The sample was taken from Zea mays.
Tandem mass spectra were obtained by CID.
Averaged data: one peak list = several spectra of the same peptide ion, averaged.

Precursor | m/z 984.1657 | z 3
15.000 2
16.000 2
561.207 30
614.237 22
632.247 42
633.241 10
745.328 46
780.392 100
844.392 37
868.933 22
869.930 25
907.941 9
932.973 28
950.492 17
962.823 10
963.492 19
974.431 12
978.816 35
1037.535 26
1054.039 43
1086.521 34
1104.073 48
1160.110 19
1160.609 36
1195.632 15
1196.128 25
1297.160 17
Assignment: SAEASDALVEIKPGEIGM[Oxidation]VSGIPEEHLR (0.90)
Monoisotopic mass: 2949.4754 Da | Cleavages seen: 10 of 27
Assignments: 561.21 b6; 614.24 b7-H2O; 632.25 b7; 633.24 b7 13C; 745.33 b8; 780.39 y6; 844.39 b9; 868.93 y16²⁺; 907.94 b18²⁺; 932.97 y17²⁺; 950.49 y8; 962.82 precursor-CH4SO³⁺; 1037.54 y9; 1054.04 y19²⁺; 1086.52 b11; 1160.11 y21²⁺; 1160.61 y21²⁺ 13C; 1195.63 y22²⁺; 1196.13 y22²⁺ 13C